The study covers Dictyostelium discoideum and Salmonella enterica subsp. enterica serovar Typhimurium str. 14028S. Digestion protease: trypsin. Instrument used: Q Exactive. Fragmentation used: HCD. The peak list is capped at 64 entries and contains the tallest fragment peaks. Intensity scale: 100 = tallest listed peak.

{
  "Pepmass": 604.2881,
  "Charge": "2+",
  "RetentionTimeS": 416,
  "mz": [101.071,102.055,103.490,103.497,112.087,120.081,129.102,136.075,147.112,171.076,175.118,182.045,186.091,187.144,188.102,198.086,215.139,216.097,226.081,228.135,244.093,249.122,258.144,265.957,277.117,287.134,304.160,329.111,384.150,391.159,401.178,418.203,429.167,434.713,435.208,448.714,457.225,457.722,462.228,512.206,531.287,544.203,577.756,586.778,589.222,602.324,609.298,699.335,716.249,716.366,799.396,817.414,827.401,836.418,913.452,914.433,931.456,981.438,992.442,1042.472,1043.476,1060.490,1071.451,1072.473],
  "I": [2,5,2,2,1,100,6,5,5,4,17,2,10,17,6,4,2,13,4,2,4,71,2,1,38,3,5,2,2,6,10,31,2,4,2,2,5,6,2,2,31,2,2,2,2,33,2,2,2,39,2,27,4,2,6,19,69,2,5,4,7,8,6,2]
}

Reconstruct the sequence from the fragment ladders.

A precursor at m/z 604.2881 with charge 2+ means a neutral mass of 1206.562 Da.

y ions in order from the C-terminus, measured from water plus a proton (19.018):
y1 175.118: +156.100 = R
y2 304.160: +129.042 = E
y3 418.203: +114.043 = N
y4 531.287: +113.084 = L/I
y5 602.324: +71.037 = A
y6 716.366: +114.042 = N
y7 817.414: +101.048 = T
y8 931.456: +114.042 = N
y9 1060.490: +129.034 = E
Delta mass, final y ion to intact peptide (MH+): 147.08 = F

b series read N-terminus first; origin at a proton (1.007):
b2 277.117: +276.110 = a gap that could be E + F
b3 391.159: +114.042 = N

The peptide assignment is FENTNAINER, for which the calculated mass is 1206.563 Da. These steps cannot tell L from I.

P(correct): 0.99
Fragment assignments: {"y1": 175.118, "y2": 304.160, "y3": 418.203, "y4": 531.287, "y5": 602.324, "y6": 716.366, "y7": 817.414, "y8": 931.456, "y9": 1060.490, "b2": 277.117, "b3": 391.159, "y2-NH3": 287.134, "y3-NH3": 401.178, "y6-NH3": 699.335, "y7-H2O": 799.396, "y8-H2O": 913.452, "y8-NH3": 914.433, "y8-H2O^2": 457.225, "y8-NH3^2": 457.722, "y9-NH3": 1043.476, "b5-NH3": 589.222, "a2": 249.122, "internal NT-CO": 188.102, "internal NT-H2O": 198.086, "internal NT": 216.097, "internal EN-H2O": 226.081, "internal IN": 228.135, "internal EN": 244.093, "Imm-E": 102.055, "Imm-R-NH3": 112.087, "Imm-F": 120.081}